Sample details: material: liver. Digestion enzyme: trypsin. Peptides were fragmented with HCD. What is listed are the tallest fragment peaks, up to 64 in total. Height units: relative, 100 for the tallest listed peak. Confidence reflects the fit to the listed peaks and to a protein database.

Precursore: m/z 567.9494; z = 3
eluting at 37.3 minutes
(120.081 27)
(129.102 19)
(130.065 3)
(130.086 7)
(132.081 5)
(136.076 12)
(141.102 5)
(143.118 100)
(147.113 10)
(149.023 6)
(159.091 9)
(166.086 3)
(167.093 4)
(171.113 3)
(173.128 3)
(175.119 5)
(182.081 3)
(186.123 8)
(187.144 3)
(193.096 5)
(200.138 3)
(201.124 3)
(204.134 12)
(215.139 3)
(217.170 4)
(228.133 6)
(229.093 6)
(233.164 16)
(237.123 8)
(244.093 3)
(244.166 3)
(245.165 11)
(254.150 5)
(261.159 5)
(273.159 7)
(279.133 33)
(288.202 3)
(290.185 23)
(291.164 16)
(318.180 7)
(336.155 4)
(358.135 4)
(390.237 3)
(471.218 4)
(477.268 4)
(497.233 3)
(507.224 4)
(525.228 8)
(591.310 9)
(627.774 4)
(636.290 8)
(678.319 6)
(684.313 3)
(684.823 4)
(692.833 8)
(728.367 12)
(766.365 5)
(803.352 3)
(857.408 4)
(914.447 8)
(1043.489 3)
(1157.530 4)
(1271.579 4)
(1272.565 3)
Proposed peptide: [Carbamidomethyl]-IFINNEWHNSVSGK (0.85)
PTMs: carbamidomethylation on the N-terminus | Elemental formula: C76H112N22O23 | Monoisotopic mass: 1700.8271 Da | Mass error: -0.4 ppm | Cleavages seen: 13 of 13 | Precursor neutral mass: 1700.826 Da
Explained peaks: Imm-F (120.081) | y1-H2O (129.102) | y1-NH3 (130.086) | a1 (143.118) | y1 (147.113) | Imm-W (159.091) | b1 (171.113) | y2-H2O (186.123) | IN-CO internal (200.138) | y2 (204.134) | IN internal (228.133) | NN internal (229.093) | FI-CO internal (233.164) | NE internal (244.093) | FI internal (261.159) | y3-H2O (273.159) | a2 (290.185) | y3 (291.164) | b2 (318.180) | NNE internal (358.135) | y4 (390.237) | INNE internal (471.218) | y5 (477.268) | y6 (591.310) | y11-NH3^2 (627.774) | y11^2 (636.290) | y12-NH3^2 (684.313) | y12^2 (692.833) | y7 (728.367) | y13^2 (766.365) | y8 (914.447) | y9 (1043.489) | y10 (1157.530) | y11 (1271.579)